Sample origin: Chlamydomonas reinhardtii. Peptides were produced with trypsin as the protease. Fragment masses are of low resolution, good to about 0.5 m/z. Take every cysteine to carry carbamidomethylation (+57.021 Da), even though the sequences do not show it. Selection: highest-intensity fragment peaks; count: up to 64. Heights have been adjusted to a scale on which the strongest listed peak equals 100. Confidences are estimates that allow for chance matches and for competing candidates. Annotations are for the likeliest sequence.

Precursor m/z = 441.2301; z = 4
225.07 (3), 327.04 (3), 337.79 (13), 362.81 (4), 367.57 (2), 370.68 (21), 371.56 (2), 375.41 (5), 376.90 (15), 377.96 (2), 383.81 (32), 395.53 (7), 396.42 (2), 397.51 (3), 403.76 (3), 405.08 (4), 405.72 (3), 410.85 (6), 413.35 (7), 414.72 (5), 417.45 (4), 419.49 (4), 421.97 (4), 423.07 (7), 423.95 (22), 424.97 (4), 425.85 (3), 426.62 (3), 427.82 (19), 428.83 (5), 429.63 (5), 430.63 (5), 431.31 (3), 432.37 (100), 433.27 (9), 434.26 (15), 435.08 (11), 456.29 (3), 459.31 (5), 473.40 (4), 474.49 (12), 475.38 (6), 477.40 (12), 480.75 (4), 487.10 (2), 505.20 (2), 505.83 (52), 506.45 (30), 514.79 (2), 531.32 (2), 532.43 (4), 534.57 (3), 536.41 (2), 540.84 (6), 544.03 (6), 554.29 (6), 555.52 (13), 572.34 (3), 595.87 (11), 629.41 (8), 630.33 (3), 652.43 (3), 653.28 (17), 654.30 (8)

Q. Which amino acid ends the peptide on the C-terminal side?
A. R (arginine).

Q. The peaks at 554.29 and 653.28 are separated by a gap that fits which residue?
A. The two peaks differ by 98.99; this matches valine (V), residue mass 99.07.

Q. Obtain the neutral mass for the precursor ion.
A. 1760.891 Da, the result of (m/z minus 1.00728) times 4.

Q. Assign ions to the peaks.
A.
652.43,y5
427.82,y7(2+) +TT
477.40,y8(2+) +V
505.83,y9(2+) +G
337.79,y9(3+)
555.52,y10(2+) +V
370.68,y10(3+)
554.29,b5
653.28,b6 +V
376.90,b7(2+) +V
595.87,y11-18(2+)
654.30,b6 13C

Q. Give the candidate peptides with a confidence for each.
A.
1. DHTAEVVGVTTHPSRR: very strong